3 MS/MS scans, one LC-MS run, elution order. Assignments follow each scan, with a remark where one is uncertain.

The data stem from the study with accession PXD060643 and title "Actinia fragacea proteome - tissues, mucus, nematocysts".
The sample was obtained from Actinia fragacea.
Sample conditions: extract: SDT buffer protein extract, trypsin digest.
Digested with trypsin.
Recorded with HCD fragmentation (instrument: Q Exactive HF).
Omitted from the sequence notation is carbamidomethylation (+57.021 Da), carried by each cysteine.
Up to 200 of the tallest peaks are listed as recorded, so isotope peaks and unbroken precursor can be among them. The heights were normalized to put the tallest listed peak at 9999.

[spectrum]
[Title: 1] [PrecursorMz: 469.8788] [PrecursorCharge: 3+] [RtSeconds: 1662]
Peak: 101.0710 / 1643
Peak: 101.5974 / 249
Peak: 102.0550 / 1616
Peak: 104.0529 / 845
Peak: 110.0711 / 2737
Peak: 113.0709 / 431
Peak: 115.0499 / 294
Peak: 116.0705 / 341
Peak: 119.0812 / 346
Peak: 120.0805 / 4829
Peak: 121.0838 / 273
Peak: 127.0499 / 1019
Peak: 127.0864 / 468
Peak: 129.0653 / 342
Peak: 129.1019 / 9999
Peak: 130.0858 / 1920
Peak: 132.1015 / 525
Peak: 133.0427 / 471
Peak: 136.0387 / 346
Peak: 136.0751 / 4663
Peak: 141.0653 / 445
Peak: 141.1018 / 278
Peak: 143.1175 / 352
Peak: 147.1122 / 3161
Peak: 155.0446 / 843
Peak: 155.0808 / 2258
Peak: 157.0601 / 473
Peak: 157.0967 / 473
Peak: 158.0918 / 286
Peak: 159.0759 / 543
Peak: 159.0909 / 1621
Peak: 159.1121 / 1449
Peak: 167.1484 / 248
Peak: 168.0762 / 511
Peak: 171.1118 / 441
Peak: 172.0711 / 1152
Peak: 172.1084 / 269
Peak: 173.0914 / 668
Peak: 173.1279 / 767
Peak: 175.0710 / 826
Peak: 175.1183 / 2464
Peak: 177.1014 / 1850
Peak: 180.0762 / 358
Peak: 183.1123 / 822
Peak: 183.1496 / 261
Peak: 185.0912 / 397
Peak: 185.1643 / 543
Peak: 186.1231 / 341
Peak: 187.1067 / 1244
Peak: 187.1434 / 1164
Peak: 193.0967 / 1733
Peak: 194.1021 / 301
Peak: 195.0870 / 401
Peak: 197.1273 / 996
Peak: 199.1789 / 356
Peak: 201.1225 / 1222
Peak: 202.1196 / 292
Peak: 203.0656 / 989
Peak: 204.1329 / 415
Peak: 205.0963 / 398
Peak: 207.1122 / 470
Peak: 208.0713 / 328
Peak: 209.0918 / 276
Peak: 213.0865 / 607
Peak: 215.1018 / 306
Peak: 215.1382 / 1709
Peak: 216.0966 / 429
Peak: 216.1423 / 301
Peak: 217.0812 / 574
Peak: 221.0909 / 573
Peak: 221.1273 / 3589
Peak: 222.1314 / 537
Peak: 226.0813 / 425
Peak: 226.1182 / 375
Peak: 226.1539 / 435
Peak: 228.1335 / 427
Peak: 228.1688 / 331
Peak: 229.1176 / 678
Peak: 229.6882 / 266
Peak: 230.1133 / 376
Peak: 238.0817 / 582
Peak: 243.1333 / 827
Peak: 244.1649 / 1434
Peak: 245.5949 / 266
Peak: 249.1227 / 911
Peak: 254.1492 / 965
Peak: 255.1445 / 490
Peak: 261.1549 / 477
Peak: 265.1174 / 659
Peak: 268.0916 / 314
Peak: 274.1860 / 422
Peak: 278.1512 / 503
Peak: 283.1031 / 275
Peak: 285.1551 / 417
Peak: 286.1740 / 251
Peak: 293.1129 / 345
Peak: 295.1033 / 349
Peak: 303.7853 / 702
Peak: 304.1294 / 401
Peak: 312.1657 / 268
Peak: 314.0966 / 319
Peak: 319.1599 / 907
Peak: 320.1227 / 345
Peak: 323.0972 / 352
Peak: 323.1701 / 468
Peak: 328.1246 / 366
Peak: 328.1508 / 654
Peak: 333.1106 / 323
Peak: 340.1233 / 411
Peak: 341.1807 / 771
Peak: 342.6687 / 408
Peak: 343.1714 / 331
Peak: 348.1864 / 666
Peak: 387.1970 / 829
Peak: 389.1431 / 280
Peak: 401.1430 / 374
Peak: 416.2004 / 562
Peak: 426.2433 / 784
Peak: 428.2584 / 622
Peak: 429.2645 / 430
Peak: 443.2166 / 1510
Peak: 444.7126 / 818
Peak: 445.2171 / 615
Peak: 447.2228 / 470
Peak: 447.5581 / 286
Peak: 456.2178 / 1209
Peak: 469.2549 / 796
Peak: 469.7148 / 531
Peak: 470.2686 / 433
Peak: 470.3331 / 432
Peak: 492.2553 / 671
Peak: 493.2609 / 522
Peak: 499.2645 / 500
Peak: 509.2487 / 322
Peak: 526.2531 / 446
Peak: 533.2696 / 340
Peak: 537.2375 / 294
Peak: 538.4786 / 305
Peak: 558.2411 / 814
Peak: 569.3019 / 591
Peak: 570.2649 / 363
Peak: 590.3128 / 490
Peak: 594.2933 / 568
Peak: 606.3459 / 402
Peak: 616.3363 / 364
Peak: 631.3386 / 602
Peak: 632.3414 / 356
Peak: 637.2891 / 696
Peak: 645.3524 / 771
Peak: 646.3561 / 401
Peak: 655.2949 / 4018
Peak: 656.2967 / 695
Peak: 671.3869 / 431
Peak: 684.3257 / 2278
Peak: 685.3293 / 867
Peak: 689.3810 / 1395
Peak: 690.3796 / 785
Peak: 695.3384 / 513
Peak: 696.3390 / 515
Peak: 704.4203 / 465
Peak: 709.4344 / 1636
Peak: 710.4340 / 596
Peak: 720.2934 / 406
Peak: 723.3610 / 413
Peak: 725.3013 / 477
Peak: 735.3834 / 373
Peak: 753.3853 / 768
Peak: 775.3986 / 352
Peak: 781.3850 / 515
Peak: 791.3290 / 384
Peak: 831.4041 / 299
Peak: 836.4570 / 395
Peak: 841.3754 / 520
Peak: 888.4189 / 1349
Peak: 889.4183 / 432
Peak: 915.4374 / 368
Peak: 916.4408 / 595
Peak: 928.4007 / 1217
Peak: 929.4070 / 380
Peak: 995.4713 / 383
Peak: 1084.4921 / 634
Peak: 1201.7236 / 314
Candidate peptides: {"GNQGYGFN[Deamidated]LHGDK": "99%"}
Order taken from the database: G1-N2, Q3-Y5, G11-D12
Fragment assignments: {"129.1019": "y_1-H2O+", "120.0805": "imm. F", "136.0751": "imm. Y", "147.1122": "y_1+", "110.0711": "imm. H", "684.3257": "y_6+", "130.0858": "y_1-NH3+", "101.0710": "imm. Q", "888.4189": "y_8+", "456.2178": "y_4+", "172.0711": "b_2+", "319.1599": "y_3+", "685.3293": "y_6+ isotope", "155.0446": "b_2-NH3+", "444.7126": "y_8++", "445.2171": "y_8++ isotope", "569.3019": "y_5+", "416.2004": "y_7++", "889.4183": "y_8+ isotope", "285.1551": "y_5++", "340.1233": "b_4-NH3+", "342.6687": "y_6++", "320.1227": "int GFN[Deamidated]", "343.1714": "y_6++ isotope", "831.4041": "y_7+", "283.1031": "b_3-NH3+", "121.0838": "imm. F isotope"}

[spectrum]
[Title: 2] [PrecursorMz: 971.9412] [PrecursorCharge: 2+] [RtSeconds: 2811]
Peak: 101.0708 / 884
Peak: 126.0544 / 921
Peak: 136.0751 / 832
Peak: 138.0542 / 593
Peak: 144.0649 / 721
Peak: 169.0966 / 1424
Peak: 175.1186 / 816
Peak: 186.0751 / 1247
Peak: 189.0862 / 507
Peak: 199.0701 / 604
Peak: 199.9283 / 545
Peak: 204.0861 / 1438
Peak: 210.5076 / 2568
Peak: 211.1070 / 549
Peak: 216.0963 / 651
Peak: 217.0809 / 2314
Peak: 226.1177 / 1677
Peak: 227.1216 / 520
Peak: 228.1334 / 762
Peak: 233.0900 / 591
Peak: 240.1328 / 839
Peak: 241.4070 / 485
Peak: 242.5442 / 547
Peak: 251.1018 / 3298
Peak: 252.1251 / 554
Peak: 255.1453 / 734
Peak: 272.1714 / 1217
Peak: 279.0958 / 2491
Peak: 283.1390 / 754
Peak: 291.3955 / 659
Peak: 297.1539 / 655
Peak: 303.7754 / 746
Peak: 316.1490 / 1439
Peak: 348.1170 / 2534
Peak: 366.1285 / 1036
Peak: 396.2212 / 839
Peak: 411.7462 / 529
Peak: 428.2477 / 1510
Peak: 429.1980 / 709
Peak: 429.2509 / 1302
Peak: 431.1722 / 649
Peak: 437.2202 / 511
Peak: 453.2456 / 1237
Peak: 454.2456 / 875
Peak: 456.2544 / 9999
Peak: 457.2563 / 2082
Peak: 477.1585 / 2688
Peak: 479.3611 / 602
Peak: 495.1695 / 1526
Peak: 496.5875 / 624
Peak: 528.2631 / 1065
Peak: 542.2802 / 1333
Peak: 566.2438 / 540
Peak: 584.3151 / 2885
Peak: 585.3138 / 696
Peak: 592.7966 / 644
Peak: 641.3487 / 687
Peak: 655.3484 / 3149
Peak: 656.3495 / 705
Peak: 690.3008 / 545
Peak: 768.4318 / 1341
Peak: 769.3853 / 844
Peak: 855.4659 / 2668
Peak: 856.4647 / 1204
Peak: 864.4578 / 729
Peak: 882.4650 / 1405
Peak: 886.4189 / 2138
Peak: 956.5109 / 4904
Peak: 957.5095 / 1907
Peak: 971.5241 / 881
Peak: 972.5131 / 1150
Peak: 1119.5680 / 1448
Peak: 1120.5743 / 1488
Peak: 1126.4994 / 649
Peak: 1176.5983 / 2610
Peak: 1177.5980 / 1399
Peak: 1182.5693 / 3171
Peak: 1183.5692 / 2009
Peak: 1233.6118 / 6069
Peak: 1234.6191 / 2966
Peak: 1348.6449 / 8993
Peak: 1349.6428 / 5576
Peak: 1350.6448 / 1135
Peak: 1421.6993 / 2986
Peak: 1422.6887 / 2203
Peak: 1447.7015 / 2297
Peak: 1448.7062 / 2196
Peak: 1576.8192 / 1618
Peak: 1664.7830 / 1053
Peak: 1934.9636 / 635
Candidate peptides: {"DYSEVDGGYTSLAQPSPR via the M+1 peak": "99%"}
Order taken from the database: D1-Y2, P15-S16
Fragment assignments: {"456.2544": "y_4+", "1348.6449": "y_13+", "1233.6118": "y_12+", "1349.6428": "y_13+ isotope", "956.5109": "y_9+", "251.1018": "a_2+", "655.3484": "y_6+", "1234.6191": "y_12+ isotope", "584.3151": "y_5+", "477.1585": "b_4-H2O+", "855.4659": "y_8+", "1176.5983": "y_11+", "348.1170": "b_3-H2O+", "279.0958": "b_2+", "217.0809": "int SE", "1447.7015": "y_14+", "1448.7062": "y_14+ isotope", "457.2563": "y_4+ isotope", "957.5095": "y_9+ isotope", "226.1177": "int QP", "495.1695": "b_4+", "1120.5743": "y_10+ isotope", "1119.5680": "y_10+", "316.1490": "int SEV", "1177.5980": "y_11+ isotope", "768.4318": "y_7+", "272.1714": "y_2+", "856.4647": "y_8+ isotope", "1350.6448": "y_13+ 2nd isotope", "366.1285": "b_3+", "101.0708": "imm. Q", "136.0751": "imm. Y", "175.1186": "y_1+", "255.1453": "y_2-NH3+", "656.3495": "y_6+ isotope", "585.3138": "y_5+ isotope", "297.1539": "int AQP", "431.1722": "int SEVD", "199.0701": "int SE-H2O", "227.1216": "int QP isotope", "189.0862": "int TS"}

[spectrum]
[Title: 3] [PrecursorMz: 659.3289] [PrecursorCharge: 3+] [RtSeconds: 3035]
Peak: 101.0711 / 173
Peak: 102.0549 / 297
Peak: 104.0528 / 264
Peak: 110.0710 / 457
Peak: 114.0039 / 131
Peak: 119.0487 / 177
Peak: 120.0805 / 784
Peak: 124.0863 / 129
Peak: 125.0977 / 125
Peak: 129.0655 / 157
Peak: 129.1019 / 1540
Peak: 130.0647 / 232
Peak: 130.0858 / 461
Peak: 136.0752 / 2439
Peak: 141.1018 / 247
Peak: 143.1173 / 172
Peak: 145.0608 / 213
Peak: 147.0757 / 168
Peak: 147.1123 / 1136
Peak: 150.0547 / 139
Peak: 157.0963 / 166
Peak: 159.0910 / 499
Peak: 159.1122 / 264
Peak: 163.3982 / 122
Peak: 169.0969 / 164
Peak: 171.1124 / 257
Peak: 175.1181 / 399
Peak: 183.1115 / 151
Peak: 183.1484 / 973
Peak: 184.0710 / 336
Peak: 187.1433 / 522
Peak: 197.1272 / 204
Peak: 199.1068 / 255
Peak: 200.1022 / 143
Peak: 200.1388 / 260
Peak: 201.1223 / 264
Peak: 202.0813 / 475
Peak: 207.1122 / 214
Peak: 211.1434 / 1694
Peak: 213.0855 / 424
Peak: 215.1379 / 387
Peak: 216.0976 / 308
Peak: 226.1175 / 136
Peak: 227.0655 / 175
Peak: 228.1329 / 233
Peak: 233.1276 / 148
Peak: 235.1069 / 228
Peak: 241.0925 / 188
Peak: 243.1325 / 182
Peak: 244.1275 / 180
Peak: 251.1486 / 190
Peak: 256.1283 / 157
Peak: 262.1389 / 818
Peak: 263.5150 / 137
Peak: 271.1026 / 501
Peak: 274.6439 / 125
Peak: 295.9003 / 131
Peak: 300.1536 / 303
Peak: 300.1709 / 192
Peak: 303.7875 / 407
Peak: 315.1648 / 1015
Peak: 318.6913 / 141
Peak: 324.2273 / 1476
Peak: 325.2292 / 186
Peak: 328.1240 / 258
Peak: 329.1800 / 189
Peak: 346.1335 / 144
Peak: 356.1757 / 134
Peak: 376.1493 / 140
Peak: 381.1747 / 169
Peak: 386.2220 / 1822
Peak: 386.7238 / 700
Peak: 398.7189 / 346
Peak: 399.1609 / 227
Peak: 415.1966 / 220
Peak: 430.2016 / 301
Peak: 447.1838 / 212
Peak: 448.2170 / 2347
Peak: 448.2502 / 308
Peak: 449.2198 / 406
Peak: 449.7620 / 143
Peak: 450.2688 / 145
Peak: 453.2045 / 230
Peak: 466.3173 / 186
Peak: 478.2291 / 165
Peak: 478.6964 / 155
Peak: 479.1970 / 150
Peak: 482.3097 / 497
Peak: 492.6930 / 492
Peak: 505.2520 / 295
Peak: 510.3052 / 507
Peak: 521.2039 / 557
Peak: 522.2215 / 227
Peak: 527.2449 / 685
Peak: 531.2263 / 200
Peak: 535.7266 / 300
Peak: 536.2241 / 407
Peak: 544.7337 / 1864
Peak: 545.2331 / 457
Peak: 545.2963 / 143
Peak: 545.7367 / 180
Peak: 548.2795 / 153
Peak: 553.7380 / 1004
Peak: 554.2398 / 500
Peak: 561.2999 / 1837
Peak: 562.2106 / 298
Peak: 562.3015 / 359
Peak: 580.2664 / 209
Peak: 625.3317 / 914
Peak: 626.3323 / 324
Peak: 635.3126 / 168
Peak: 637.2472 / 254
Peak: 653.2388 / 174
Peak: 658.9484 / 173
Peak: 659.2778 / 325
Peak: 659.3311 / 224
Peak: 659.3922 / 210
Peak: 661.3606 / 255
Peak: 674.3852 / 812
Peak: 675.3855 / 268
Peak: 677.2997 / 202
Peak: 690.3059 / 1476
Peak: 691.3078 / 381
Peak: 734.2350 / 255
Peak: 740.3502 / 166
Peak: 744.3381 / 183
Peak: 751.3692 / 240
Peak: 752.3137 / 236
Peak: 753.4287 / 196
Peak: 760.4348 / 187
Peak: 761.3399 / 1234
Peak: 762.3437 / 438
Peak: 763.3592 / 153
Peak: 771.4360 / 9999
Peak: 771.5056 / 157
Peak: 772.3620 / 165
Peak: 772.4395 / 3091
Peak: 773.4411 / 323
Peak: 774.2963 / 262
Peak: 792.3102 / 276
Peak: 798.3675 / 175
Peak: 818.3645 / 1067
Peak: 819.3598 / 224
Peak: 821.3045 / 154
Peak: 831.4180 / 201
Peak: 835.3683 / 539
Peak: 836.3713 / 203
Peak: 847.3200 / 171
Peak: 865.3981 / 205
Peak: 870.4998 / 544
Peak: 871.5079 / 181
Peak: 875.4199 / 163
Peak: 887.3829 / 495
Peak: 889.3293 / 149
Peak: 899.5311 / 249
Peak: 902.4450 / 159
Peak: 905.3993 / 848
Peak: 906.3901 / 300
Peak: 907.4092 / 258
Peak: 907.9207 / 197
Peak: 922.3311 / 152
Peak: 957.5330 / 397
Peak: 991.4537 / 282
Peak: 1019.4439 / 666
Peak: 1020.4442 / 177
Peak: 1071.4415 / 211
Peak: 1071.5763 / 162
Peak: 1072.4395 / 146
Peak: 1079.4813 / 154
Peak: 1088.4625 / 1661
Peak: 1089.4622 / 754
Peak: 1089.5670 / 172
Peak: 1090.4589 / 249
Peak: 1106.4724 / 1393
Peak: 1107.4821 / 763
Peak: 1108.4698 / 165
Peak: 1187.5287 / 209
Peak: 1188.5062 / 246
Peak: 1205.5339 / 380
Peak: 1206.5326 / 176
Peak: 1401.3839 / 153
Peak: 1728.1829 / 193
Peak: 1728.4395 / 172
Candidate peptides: {"KADP[Oxidation]DFAGSNSVPLLWDK": "45%", "none of these": "55%"}
Fragment assignments: {"771.4360": "y_6+", "772.4395": "y_6+ isotope", "448.2170": "y_3+", "544.7337": "b_11-H2O++", "561.2999": "y_4+", "386.2220": "y_6++", "211.1434": "int PL", "1088.4625": "b_11-H2O+", "129.1019": "y_1-H2O+", "324.2273": "int PLL", "690.3059": "b_6+", "1106.4724": "b_11+", "761.3399": "b_7+", "147.1123": "y_1+", "818.3645": "b_8+", "315.1648": "b_3+", "553.7380": "b_11++", "183.1484": "int PL-CO", "625.3317": "int PLLWD", "905.3993": "b_9+", "262.1389": "y_2+", "674.3852": "y_5+", "120.0805": "imm. F", "1107.4821": "b_11+ isotope", "1089.4622": "b_11-H2O+ isotope", "386.7238": "y_6++ isotope", "1019.4439": "b_10+", "870.4998": "y_7+", "510.3052": "int PLLW", "554.2398": "b_11++ isotope", "159.0910": "imm. W", "887.3829": "b_9-H2O+", "202.0813": "int SN", "130.0858": "y_1-NH3+", "545.2331": "b_11-H2O++ isotope", "762.3437": "b_7+ isotope", "449.2198": "y_3+ isotope", "957.5330": "y_8+", "691.3078": "b_6+ isotope", "1205.5339": "b_12+", "562.3015": "y_4+ isotope", "184.0710": "int SN-H2O", "626.3323": "int PLLWD isotope", "773.4411": "y_6+ 2nd isotope", "216.0976": "y_3-NH3++", "675.3855": "y_5+ isotope", "200.1388": "b_2+", "1090.4589": "b_11-H2O+ 2nd isotope", "1188.5062": "b_12-NH3+", "453.2045": "b_9++", "659.3311": "prec+++", "415.1966": "int LWD", "145.0608": "int GS", "447.1838": "int P[Oxidation]DFA", "1187.5287": "b_12-H2O+", "197.1272": "int VP", "753.4287": "y_6-H2O+", "300.1709": "int LW", "329.1800": "y_5-NH3++", "325.2292": "int PLL isotope", "871.5079": "y_7+ isotope", "244.1275": "y_2-H2O+", "545.7367": "b_11-H2O++ 2nd isotope", "1020.4442": "b_10+ isotope", "1206.5326": "b_12+ isotope", "101.0711": "int AG-CO", "381.1747": "b_7++", "1071.5763": "y_9+", "129.0655": "int AG", "183.1115": "b_2-NH3+", "346.1335": "int GSNS", "376.1493": "int P[Oxidation]DF"}